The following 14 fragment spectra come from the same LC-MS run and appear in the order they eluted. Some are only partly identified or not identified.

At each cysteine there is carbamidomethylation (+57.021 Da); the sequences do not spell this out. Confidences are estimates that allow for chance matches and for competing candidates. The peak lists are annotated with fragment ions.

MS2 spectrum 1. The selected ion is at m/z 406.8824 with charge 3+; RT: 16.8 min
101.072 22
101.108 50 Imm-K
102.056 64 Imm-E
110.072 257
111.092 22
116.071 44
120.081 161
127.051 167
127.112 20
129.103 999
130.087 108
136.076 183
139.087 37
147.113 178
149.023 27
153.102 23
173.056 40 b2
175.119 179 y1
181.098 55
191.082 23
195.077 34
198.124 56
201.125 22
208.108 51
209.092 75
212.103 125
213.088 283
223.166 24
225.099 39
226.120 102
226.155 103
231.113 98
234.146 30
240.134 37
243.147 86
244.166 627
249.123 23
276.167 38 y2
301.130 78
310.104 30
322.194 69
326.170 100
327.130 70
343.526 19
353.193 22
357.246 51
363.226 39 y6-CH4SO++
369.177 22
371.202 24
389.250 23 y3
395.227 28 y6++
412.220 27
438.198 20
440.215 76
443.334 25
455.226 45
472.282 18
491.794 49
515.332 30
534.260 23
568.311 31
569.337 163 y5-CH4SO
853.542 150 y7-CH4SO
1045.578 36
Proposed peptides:
1. GDEKRPM[Oxidation]LTR: 90%
PTMs: oxidation on M7 | Calculated monoisotopic mass: 1217.6187 Da | Precursor mass error: +5.5 ppm | Share of listed intensity explained: 13% | Order not fixed by the main ion series: G1-D2, E3-K4, R5-M7

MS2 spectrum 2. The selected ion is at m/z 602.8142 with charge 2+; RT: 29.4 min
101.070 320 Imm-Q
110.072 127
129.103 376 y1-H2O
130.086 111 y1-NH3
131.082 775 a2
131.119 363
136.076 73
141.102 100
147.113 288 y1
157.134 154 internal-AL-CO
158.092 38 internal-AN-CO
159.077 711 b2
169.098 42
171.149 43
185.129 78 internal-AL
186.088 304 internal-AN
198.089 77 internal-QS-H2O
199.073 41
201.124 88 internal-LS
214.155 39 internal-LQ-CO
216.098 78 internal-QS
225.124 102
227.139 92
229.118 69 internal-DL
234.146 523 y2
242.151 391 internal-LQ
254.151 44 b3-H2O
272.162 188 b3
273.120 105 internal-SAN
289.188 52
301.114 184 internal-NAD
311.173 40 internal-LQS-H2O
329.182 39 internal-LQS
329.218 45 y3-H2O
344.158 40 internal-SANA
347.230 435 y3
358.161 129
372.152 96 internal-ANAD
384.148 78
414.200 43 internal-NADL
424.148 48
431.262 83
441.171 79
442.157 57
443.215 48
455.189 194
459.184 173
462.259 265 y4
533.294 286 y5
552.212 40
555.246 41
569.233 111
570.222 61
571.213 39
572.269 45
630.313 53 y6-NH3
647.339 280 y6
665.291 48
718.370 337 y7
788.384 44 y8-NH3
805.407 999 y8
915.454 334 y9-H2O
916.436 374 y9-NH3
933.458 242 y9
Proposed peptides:
1. SALQSANADLSK: 99%
PTMs: none | Calculated monoisotopic mass: 1203.6095 Da | Precursor mass error: +3.6 ppm | Share of listed intensity explained: 79% | Order not fixed by the main ion series: S1-A2

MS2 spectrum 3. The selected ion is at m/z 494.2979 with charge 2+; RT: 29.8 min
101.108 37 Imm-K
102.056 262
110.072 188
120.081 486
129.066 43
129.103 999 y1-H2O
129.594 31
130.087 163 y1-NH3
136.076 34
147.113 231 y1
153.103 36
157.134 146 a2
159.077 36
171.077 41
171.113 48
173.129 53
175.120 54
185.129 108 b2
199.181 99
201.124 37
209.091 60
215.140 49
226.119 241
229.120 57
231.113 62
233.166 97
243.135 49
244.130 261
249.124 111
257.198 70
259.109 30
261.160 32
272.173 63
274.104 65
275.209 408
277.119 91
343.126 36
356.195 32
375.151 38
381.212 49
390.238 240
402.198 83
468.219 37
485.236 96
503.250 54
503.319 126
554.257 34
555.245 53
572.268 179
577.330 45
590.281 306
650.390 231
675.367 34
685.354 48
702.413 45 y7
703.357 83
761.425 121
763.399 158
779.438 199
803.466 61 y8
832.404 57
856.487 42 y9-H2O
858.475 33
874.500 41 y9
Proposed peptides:
1. IATSANLAVK: 90%
PTMs: none | Calculated monoisotopic mass: 986.5760 Da | Precursor mass error: +5.3 ppm | Share of listed intensity explained: 25% | Order not fixed by the main ion series: S4-V9
Probable co-eluting peptide: KTGDTSIEFIDKK (3+), giving y2 275.209, y3 390.238, b4 402.198, b5 503.250, y4 503.319, b6 590.281, y5 650.390, b8 832.404

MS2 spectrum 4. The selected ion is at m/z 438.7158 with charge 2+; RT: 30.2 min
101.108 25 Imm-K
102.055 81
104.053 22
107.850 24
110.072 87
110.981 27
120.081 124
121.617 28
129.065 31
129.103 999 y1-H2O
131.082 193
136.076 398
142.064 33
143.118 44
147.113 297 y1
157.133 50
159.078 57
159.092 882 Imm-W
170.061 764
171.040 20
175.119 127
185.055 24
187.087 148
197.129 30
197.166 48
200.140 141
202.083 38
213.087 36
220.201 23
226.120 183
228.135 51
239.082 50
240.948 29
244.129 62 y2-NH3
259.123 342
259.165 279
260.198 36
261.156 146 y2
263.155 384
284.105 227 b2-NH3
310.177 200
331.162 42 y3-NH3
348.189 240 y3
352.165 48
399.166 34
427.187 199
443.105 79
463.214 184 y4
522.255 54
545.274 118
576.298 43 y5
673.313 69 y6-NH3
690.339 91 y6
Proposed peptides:
1. WNIDSNK: 99%
PTMs: none | Calculated monoisotopic mass: 875.4137 Da | Precursor mass error: +3.8 ppm | Share of listed intensity explained: 41% | Order not fixed by the main ion series: none

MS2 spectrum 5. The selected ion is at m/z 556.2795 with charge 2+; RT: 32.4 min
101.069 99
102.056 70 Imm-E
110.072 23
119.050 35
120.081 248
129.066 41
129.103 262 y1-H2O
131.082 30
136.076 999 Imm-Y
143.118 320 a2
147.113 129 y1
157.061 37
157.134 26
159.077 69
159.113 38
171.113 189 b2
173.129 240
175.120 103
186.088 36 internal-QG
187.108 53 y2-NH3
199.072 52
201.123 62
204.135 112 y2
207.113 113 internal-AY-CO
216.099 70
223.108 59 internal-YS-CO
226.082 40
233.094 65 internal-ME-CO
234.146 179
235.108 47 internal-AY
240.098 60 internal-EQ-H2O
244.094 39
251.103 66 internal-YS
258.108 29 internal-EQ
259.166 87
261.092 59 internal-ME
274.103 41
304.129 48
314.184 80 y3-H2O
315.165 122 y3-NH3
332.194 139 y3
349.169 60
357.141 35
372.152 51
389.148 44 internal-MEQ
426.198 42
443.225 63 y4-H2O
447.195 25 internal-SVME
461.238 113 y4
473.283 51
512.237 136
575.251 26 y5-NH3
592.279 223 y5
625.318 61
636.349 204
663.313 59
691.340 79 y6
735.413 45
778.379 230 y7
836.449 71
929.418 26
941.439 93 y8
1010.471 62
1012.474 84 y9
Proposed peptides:
1. VAYSVMEQGK: 99%
PTMs: none | Calculated monoisotopic mass: 1110.5379 Da | Precursor mass error: +5.8 ppm | Share of listed intensity explained: 61% | Order not fixed by the main ion series: none

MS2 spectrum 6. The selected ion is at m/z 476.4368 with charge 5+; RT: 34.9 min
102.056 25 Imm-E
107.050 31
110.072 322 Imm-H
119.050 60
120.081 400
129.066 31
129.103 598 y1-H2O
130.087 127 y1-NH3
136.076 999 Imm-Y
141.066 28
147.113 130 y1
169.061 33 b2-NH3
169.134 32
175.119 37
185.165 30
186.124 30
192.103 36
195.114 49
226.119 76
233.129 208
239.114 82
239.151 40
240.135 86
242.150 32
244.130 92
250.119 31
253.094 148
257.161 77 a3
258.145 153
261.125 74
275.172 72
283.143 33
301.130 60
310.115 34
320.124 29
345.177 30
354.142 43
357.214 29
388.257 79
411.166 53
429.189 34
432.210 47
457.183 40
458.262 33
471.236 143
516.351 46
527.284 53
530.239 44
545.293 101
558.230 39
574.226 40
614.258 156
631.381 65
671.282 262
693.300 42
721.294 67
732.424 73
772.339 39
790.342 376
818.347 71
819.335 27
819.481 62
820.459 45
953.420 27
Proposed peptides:
1. ANVIYHDPYIKECVDDNGKK: 60%
Probable co-eluting peptide: VPYTHDGFYSTDKIQK (4+), giving y2 275.172, y3 388.257, y4 516.351, y5 631.381, y6 732.424

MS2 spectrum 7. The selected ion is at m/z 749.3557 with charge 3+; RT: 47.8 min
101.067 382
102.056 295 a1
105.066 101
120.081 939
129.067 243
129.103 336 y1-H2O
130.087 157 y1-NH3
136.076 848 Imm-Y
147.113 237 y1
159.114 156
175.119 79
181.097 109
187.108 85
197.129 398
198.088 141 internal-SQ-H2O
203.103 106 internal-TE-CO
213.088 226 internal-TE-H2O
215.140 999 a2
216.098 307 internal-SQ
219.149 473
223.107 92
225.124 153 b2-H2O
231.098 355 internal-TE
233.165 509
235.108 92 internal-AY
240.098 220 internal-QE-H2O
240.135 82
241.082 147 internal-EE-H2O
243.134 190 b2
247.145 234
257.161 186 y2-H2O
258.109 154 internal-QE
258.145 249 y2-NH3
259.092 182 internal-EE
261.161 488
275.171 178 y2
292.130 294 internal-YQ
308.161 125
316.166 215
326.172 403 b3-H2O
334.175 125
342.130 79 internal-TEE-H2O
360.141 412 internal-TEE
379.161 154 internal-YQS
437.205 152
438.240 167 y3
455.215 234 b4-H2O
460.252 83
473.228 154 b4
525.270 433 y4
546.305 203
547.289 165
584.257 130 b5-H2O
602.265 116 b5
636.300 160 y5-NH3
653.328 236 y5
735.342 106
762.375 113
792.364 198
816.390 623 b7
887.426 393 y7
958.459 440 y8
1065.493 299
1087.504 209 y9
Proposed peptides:
1. EITEELTSQQEAAYQSYQK: 99%
PTMs: none | Calculated monoisotopic mass: 2245.0386 Da | Precursor mass error: +3.0 ppm | Share of listed intensity explained: 63% | Order not fixed by the main ion series: E1-I2, T3-E4, L6-T7, S8-Q10, A13-Y14

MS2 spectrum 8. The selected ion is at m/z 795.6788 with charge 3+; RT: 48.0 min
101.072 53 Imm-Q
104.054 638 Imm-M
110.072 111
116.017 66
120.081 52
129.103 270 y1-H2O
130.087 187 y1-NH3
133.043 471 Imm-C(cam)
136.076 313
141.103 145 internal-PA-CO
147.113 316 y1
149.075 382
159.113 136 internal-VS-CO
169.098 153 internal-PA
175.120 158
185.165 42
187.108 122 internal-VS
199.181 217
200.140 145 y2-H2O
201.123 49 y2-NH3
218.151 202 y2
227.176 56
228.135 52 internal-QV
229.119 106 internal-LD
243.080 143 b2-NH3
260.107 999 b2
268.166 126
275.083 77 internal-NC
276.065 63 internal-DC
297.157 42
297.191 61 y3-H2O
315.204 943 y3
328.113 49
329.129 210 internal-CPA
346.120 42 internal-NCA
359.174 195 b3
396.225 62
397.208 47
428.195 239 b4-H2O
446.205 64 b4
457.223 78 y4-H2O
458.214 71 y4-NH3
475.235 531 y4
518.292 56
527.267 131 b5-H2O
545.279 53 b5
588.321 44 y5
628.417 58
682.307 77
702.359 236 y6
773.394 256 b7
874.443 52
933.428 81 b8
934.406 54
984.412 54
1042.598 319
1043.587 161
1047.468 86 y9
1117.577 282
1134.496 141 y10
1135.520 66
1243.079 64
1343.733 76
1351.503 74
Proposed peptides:
1. MQVSVLDCTGCSNCANICPAK: 99%
PTMs: only the fixed ones | Calculated monoisotopic mass: 2384.0051 Da | Precursor mass error: +4.0 ppm | Share of listed intensity explained: 71% | Order not fixed by the main ion series: M1-Q2, L6-D7, T9-C11, N13-A15

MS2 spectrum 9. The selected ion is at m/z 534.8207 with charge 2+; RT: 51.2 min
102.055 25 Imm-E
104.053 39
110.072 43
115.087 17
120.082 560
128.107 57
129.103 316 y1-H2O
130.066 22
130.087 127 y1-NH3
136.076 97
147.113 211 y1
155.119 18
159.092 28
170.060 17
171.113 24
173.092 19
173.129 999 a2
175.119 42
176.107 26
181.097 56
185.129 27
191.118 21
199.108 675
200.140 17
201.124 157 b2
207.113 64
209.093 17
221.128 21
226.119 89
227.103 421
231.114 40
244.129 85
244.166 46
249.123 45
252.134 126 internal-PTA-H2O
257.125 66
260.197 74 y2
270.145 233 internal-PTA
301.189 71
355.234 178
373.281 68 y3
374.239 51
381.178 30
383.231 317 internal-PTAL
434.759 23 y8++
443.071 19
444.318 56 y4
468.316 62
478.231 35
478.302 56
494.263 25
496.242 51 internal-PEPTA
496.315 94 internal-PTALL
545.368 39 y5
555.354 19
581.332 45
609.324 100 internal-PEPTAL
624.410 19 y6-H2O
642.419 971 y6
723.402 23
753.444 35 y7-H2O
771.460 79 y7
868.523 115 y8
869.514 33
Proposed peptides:
1. SLPEPTALLK: 99%
PTMs: none | Calculated monoisotopic mass: 1067.6227 Da | Precursor mass error: +3.9 ppm | Share of listed intensity explained: 56% | Order not fixed by the main ion series: S1-L2

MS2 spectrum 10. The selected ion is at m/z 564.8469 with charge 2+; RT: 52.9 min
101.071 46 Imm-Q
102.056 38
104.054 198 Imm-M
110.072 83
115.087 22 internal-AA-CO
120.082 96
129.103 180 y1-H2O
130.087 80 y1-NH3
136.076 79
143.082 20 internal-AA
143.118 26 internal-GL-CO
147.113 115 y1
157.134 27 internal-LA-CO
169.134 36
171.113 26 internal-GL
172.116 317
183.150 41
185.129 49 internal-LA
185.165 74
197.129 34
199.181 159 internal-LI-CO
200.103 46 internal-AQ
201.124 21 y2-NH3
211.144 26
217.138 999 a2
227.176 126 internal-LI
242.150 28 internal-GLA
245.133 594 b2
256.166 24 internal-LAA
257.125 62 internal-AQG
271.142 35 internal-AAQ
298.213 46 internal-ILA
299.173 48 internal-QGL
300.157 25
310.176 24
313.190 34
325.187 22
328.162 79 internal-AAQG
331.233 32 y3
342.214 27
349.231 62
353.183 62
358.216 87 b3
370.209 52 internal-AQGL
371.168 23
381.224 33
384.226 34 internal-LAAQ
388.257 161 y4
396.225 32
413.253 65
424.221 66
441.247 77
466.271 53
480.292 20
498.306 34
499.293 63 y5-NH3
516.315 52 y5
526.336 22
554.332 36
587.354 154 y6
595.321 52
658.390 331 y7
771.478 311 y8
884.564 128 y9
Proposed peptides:
1. MLILAAQGLAK: 99%
PTMs: none | Calculated monoisotopic mass: 1127.6737 Da | Precursor mass error: +5.0 ppm | Share of listed intensity explained: 74% | Order not fixed by the main ion series: M1-L2, L9-A10

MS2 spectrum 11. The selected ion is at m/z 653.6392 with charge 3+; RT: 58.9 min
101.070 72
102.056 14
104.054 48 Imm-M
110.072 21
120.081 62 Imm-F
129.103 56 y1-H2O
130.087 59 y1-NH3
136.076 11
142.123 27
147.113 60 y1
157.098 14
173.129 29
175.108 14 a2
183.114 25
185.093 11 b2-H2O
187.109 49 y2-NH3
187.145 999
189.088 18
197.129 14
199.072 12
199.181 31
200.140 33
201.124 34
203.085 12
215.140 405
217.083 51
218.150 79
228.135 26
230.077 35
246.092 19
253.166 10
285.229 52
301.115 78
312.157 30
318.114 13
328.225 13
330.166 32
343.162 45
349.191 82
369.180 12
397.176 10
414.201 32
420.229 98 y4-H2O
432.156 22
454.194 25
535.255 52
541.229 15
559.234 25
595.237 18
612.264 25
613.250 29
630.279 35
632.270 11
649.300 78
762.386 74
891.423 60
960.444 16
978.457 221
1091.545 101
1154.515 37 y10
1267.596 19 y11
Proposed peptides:
1. TTMMNIIGCMDRPSFGK: 60%
Probable co-eluting peptide: TLISELNDAMAK (2+), giving b2 215.140, y2 218.150, b3 328.225, y3 349.191, y5 535.255, y6 649.300, y7 762.386, y8 891.423, y9 978.457, y10 1091.545

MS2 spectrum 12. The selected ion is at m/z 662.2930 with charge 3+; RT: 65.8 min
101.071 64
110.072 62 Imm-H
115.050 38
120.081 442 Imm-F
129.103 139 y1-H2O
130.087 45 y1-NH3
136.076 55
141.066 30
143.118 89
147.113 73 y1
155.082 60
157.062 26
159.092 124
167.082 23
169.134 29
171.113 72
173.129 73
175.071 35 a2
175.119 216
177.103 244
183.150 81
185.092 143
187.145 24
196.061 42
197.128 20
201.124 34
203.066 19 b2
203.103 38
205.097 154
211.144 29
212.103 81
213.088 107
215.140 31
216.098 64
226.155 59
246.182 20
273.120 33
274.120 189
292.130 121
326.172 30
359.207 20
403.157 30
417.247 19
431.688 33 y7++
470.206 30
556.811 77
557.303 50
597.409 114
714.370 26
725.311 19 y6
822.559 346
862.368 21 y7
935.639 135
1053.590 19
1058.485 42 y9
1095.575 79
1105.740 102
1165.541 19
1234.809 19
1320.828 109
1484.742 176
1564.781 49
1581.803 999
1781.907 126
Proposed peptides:
1. DSIDDFSFPVHFDDNSK: 90%
PTMs: none | Calculated monoisotopic mass: 1983.8487 Da | Precursor mass error: +4.3 ppm | Share of listed intensity explained: 16% | Order not fixed by the main ion series: D1-S2, I3-F8, P9-V10, F12-S16
Probable co-eluting peptide: GFSLPGWEPERLAELER (3+), giving y1 175.119, b2 205.097, b3 292.130, y3 417.247, y12 1484.742, y13 1581.803, y15 1781.907

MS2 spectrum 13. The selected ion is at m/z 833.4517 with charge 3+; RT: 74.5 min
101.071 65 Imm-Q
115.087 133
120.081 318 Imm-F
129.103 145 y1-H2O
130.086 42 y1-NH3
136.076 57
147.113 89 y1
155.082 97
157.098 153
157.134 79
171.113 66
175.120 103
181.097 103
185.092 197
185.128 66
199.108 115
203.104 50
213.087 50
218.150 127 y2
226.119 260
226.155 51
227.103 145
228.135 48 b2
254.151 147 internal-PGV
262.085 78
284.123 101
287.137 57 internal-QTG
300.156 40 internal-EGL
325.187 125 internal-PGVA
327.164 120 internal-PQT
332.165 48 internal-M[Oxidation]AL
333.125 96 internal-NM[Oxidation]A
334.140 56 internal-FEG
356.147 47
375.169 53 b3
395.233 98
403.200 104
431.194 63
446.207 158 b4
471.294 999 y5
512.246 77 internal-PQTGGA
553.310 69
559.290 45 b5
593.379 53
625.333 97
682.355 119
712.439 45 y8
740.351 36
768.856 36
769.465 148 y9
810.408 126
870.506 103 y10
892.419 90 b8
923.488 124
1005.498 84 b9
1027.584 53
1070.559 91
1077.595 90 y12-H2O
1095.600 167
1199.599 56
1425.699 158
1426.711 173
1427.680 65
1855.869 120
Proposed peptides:
1. INM[Oxidation]ALFEGLVAIDPQTGGAIPGVAK: 99%
PTMs: oxidation on M3 | Calculated monoisotopic mass: 2497.3250 Da | Precursor mass error: +3.3 ppm | Share of listed intensity explained: 48% | Order not fixed by the main ion series: I1-N2, F6-G8, V10-Q15, G18-I20, P21-V23
Probable co-eluting peptide: SPLPTFPEGFPEEFLQEYSKR (3+), giving y1 175.120, b2 185.092, y4 553.310, y5 682.355, y6 810.408, y8 1070.559, y9 1199.599, y11 1425.699

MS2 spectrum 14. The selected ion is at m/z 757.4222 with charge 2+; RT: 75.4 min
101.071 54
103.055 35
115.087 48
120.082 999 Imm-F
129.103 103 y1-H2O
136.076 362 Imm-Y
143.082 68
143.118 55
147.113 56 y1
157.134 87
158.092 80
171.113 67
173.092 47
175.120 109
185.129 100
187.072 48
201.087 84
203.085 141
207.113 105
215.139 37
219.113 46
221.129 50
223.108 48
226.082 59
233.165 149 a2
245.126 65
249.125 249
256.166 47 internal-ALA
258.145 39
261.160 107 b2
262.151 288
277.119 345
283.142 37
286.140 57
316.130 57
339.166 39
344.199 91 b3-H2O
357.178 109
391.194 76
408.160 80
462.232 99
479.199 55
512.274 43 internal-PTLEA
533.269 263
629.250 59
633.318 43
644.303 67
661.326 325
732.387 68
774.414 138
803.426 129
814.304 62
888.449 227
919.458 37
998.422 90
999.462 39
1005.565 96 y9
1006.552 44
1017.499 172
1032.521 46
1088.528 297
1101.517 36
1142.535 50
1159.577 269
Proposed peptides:
1. FLTFPTLEALAYK: 90%
PTMs: none | Calculated monoisotopic mass: 1512.8228 Da | Precursor mass error: +4.6 ppm | Share of listed intensity explained: 27% | Order not fixed by the main ion series: F1-L2, T3-F4, P5-Y12

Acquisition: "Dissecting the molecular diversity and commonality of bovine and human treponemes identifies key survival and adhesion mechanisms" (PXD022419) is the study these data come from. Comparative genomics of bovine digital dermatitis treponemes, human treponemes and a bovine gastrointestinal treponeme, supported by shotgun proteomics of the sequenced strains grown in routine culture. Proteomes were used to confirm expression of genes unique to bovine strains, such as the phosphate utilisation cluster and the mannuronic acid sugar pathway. The peptides result from digestion with trypsin. Tandem mass spectra were obtained on Q Exactive.